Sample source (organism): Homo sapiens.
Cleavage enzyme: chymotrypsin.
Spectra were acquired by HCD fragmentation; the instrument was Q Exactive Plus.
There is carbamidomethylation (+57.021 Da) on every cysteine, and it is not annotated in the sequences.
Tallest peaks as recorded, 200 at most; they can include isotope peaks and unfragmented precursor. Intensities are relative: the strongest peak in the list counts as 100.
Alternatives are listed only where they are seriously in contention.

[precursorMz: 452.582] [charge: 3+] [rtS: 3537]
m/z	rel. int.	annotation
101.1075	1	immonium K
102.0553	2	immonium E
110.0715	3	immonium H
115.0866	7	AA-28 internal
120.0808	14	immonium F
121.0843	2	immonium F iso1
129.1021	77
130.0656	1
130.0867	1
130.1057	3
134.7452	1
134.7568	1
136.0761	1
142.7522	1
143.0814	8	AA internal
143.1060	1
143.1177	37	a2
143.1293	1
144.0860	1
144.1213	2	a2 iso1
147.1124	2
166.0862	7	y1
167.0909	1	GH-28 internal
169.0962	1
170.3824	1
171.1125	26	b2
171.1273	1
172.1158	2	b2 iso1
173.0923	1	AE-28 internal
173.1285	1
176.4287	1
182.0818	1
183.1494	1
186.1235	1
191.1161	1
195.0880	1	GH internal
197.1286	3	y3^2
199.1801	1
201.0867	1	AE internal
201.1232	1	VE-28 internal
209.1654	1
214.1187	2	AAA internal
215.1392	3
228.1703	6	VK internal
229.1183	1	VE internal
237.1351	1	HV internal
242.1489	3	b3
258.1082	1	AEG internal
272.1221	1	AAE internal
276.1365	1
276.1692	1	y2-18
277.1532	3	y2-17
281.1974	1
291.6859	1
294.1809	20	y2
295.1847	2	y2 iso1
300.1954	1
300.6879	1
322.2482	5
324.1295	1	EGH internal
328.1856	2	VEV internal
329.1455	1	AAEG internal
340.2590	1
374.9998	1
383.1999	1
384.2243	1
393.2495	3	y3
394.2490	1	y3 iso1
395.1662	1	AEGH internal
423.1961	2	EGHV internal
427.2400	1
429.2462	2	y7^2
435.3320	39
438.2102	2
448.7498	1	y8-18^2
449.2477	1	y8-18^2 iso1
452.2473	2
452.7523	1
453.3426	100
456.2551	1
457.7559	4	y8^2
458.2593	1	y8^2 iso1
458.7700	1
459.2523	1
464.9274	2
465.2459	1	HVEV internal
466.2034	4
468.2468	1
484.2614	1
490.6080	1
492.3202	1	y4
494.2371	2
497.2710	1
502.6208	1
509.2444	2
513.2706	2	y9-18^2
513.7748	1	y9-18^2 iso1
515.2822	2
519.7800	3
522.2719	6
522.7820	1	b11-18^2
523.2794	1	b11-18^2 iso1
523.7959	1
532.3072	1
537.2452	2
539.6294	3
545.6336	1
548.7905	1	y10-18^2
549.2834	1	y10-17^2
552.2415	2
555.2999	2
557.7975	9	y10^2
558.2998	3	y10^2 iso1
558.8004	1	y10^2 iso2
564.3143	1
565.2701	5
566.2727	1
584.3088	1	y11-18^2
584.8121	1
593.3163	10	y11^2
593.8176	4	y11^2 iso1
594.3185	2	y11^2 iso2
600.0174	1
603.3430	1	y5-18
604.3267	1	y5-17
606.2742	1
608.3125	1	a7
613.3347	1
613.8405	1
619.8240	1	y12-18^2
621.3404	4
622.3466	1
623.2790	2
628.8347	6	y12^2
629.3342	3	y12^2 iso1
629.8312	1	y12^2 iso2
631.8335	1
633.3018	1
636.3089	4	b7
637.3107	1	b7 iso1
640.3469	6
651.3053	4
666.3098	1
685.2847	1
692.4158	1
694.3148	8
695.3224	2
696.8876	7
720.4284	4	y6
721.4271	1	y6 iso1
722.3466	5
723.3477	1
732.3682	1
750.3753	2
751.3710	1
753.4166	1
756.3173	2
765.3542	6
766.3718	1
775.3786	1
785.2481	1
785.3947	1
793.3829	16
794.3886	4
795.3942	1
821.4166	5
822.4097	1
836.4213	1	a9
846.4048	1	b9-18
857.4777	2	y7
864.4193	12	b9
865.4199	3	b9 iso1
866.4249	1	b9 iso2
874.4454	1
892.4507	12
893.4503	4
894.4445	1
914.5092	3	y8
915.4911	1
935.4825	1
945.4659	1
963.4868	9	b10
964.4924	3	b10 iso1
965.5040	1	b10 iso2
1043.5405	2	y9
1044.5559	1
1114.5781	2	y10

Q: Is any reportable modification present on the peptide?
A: No, nothing to report.

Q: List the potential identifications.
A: {"VAAAEGHVEVVKF": "99%"}

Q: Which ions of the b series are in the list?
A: b2, b3, b7, b9 and b10.

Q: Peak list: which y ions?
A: y1, y2, y3, y4, y6, y7, y8, y9, y10, y11 and y12.

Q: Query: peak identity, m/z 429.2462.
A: The signal at m/z 429.2462 corresponds to y7^2, namely the last 7 residues (HVEVVKF), charge 2+.